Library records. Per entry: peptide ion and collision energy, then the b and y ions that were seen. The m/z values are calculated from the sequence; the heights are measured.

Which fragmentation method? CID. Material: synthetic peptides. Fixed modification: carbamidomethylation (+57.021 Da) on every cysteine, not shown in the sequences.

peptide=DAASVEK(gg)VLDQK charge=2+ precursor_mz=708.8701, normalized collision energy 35
(258.108,42) [b3]
(275.171,47) [y2]
(345.140,10) [b4]
(390.198,80) [y3]
(408.198,3) [b7++]
(444.209,4) [b5]
(457.733,2) [b8++]
(487.269,4) [y7++]
(503.282,50) [y4]
(536.803,7) [y8++]
(571.788,4) [b10++]
(573.251,18) [b6]
(580.320,42) [y9++]
(602.351,39) [y5]
(615.838,42) [y10++]
(635.817,7) [b11++]
(651.357,59) [y11++]
(815.389,16) [b7]
(844.489,33) [y6]
(914.458,29) [b8]
(973.531,61) [y7]
(1027.542,84) [b9]
(1072.600,21) [y8]
(1142.569,100) [b10]
(1159.632,16) [y9]
(1230.669,7) [y10]
(1270.627,15) [b11]

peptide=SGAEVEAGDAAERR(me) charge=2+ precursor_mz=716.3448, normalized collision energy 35
(216.098,4) [b3]
(345.140,30) [b4]
(394.704,1) [y7++]
(430.223,33) [y8++]
(444.209,9) [b5]
(474.278,2) [y3]
(494.744,3) [y9++]
(545.315,19) [y4]
(573.251,12) [b6]
(608.799,6) [y11++]
(616.353,100) [y5]
(622.281,6) [b13++]
(644.289,29) [b7]
(672.829,12) [y13++]
(701.310,16) [b8]
(731.379,4) [y6]
(788.401,6) [y7]
(816.337,40) [b9]
(859.438,9) [y8]
(887.374,2) [b10]
(958.411,4) [b11]
(988.481,4) [y9]
(1087.454,8) [b12]
(1216.592,1) [y11]
(1243.555,14) [b13]

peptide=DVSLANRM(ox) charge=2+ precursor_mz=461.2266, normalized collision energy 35
(166.053,8) [y1]
(215.103,37) [b2]
(302.135,16) [b3]
(322.154,5) [y2]
(354.179,43) [y6++]
(378.704,2) [b7++]
(403.713,3) [y7++]
(415.219,13) [b4]
(436.197,34) [y3]
(486.256,18) [b5]
(507.234,75) [y4]
(600.299,3) [b6]
(620.318,23) [y5]
(707.350,100) [y6]
(756.400,13) [b7]

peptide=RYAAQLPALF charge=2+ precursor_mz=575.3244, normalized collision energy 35
(166.086,2) [y1]
(279.170,11) [y2]
(391.209,1) [b3]
(400.724,5) [b7++]
(436.243,26) [b8++]
(447.260,61) [y4]
(462.246,2) [b4]
(492.785,100) [b9++]
(560.344,14) [y5]
(590.305,11) [b5]
(703.389,63) [b6]
(759.440,1) [y7]
(871.478,27) [b8]
(984.562,12) [b9]

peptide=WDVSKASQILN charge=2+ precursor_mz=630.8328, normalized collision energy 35
(246.145,24) [y2]
(302.114,32) [b2]
(359.229,24) [y3]
(387.229,2) [y7++]
(401.182,16) [b3]
(430.745,4) [y8++]
(451.722,2) [b8++]
(480.280,13) [y9++]
(487.287,21) [y4]
(488.214,19) [b4]
(508.264,55) [b9++]
(537.793,2) [y10++]
(564.806,100) [b10++]
(574.320,25) [y5]
(616.309,19) [b5]
(645.357,3) [y6]
(687.346,15) [b6]
(773.452,12) [y7]
(774.378,25) [b7]
(860.484,38) [y8]
(902.437,52) [b8]
(959.552,31) [y9]
(1015.521,69) [b9]
(1074.579,2) [y10]
(1128.605,47) [b10]